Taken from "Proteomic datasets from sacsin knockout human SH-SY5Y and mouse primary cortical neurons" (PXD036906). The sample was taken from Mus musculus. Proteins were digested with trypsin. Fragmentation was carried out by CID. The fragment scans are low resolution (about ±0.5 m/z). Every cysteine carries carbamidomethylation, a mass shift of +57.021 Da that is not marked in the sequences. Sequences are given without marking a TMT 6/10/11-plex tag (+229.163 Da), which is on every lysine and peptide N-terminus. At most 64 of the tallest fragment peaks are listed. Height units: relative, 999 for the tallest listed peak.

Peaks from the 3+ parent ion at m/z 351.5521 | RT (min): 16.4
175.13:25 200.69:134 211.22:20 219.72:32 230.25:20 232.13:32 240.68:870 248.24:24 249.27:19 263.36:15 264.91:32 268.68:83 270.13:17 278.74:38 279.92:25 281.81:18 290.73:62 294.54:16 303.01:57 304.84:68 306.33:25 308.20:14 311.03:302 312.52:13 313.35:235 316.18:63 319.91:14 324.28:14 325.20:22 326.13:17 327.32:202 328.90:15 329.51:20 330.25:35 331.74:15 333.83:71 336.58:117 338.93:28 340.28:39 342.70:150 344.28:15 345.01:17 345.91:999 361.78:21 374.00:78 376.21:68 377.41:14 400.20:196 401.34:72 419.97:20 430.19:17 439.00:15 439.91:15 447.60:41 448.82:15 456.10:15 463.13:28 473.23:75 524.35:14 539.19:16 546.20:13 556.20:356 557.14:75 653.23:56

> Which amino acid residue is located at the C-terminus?
R, arginine.

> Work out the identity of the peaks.
175.13 y1
200.69 y3(2+)
303.01 y2
327.32 b4(2+)
400.20 y3
401.34 y3 iso1
556.20 b3
557.14 b3 iso1
653.23 b4

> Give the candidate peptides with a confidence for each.
1) VNLPPQR (0.85)
2) other (0.15)

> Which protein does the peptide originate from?
Processing of 1, ribonuclease P/MRP family, (S. cerevisiae) (Pop1, Q8K205), residues 514 to 520.

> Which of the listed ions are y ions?
y1, y2 and y3.